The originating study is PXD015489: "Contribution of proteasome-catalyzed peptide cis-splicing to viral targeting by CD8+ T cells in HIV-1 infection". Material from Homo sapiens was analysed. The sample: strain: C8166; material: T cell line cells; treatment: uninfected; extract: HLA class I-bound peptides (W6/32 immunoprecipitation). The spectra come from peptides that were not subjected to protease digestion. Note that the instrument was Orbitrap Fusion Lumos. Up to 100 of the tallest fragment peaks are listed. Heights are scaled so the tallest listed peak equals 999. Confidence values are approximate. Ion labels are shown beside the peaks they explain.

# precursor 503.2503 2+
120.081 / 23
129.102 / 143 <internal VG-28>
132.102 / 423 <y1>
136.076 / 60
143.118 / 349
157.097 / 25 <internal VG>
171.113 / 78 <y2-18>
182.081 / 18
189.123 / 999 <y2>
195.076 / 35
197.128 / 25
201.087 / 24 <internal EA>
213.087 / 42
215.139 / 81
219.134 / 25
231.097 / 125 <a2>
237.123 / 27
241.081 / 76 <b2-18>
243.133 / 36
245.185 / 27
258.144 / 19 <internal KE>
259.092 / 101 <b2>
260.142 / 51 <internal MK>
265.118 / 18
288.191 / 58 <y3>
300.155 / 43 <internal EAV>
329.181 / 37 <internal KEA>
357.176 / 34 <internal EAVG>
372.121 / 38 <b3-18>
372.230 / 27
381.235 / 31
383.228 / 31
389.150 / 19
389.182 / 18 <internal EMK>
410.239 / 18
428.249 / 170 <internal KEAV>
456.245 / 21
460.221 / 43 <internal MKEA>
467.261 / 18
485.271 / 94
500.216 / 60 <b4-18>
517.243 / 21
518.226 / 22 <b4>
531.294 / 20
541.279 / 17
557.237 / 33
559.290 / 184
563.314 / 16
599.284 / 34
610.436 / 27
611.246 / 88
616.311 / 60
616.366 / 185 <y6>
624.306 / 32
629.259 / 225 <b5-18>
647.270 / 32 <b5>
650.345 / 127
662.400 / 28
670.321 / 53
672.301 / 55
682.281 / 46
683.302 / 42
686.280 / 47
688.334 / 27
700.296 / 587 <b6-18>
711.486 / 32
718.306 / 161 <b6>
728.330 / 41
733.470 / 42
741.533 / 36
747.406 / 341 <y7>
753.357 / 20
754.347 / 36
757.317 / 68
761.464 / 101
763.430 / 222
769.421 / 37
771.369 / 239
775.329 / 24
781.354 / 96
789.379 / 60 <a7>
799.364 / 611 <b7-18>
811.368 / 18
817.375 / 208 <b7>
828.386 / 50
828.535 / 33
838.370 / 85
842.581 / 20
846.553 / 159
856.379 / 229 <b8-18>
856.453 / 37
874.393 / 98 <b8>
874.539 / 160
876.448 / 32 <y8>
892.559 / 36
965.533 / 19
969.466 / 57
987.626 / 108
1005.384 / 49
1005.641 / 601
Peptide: EEMKEAVGL, probability 99%
Modifications: none; Calculated mass: 1004.4848 Da; Mass error: +1.2 ppm; Share of listed intensity explained: 55%; Bonds covered: 8 of 8